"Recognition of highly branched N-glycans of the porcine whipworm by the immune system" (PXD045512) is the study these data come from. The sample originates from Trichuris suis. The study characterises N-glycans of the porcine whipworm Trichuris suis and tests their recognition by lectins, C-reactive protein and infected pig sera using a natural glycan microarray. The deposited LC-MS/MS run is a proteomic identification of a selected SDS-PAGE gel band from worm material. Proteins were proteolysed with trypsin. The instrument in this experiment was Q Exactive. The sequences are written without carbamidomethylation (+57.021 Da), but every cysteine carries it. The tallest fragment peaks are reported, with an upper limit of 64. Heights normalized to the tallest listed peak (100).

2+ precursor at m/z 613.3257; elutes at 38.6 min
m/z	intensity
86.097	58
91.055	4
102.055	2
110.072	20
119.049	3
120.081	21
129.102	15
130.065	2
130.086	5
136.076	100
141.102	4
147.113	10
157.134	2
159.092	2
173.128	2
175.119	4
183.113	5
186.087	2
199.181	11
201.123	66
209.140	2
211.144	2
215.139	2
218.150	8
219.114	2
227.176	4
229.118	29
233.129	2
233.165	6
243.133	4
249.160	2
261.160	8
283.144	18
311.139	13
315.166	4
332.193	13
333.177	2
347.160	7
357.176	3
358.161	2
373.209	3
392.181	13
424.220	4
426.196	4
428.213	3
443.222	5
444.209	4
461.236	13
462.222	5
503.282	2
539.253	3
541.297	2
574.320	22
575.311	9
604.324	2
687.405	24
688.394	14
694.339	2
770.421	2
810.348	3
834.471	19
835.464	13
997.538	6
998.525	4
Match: DLYFIIENAK
Match confidence: 0.99
Mods: none
Formula: C58H88N12O17
Monoisotopic mass: 1224.6390 Da
Precursor error: -1.8 ppm
Explained intensity: 80%
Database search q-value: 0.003
Taxon: Trichuris suis
Observed mass: 1224.637 Da
Cleavage: one end was not made by the enzyme
Peak assignments:
136.08 immonium Y
201.12 a2
86.10 immonium L/I
229.12 b2
687.41 y6
574.32 y5
120.08 immonium F
834.47 y7
283.14 YF-CO internal
129.10 y1-H2O
311.14 YF internal
332.19 y3
461.24 y4
392.18 b3
199.18 II-CO internal
147.11 y1
218.15 y2
261.16 FI internal
233.17 FI-CO internal
997.54 y8
130.09 y1-NH3
443.22 y4-H2O
315.17 y3-NH3
444.21 y4-NH3
227.18 II internal
243.13 IE internal
424.22 LYF internal
428.21 IENA internal
357.18 IEN internal
539.25 b4
102.06 immonium E
215.14 IE-CO internal
186.09 NA internal
604.32 parent-H2O^2